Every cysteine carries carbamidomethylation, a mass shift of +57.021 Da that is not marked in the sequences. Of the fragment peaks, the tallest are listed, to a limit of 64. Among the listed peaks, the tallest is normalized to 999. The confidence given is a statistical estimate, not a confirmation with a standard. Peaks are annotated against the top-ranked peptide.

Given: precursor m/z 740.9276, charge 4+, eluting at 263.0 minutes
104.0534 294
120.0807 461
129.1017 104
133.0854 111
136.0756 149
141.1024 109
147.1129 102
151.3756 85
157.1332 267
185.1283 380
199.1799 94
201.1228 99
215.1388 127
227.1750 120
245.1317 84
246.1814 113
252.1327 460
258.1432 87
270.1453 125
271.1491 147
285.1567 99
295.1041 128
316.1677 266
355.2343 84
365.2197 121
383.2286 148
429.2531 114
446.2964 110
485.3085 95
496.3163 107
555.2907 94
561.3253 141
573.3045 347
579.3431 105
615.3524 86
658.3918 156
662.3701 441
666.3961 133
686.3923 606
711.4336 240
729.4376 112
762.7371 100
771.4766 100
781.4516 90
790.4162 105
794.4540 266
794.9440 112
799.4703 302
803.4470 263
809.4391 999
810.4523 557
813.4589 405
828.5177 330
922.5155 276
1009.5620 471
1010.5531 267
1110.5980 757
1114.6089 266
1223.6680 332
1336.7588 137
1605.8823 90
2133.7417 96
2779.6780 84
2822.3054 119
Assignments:
| m/z | ion |
|---|---|
| 147.1129 | y1 |
| 246.1814 | y2 |
| 446.2964 | y4 |
| 561.3253 | y5 |
| 662.3701 | y6 |
| 809.4391 | y7 |
| 922.5155 | y8 |
| 1009.5620 | y9 |
| 1110.5980 | y10 |
| 1223.6680 | y11 |
| 1336.7588 | y12 |
| 1605.8823 | y15 |
| 803.4470 | y15(2+) |
| 185.1283 | b2 |
| 316.1677 | b3 |
| 429.2531 | b4 |
| 573.3045 | b6 |
| 686.3923 | b7 |
| 799.4703 | b8 |
| 129.1017 | y1-18 |
| 215.1388 | y4-17(2+) |
| 794.4540 | y15-18(2+) |
| 794.9440 | y15-17(2+) |
| 555.2907 | b6-18 |
| 781.4516 | b8-18 |
| 157.1332 | a2 |
| 658.3918 | a7 |
| 771.4766 | a8 |
| 199.1799 | IL-28 internal |
| 201.1228 | LS internal |
| 227.1750 | IL internal |
| 245.1317 | ML internal |
| 252.1327 | PAT-18 internal |
| 258.1432 | LSG internal |
| 270.1453 | PAT internal |
| 285.1567 | LGN internal |
| 383.2286 | TLPA internal |
| 104.0534 | M immonium |
| 120.0807 | F immonium |
Leading candidate: LAMLSGILLGNGTLPATILTSLFTDSLVK selected as M+1 [probable]
Modifications: none
Calculated mass: 2958.6715 Da
Bond coverage: 18 of 28
Taxon: Homo sapiens
Measured neutral mass: 2959.681 Da (M+1 peak)
Stretches of unproven order: L1-A2, S5-G6, L9-L14, P15-T17, S26-L27

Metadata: Species sampled: Homo sapiens. Sample details: strain: HCT116; material: cells; medium: SILAC RPMI 1640 with dialysed fetal bovine serum; method: triple SILAC, Q Exactive DDA Top12 proteome. Digestion protease: trypsin. The fragmentation method was HCD.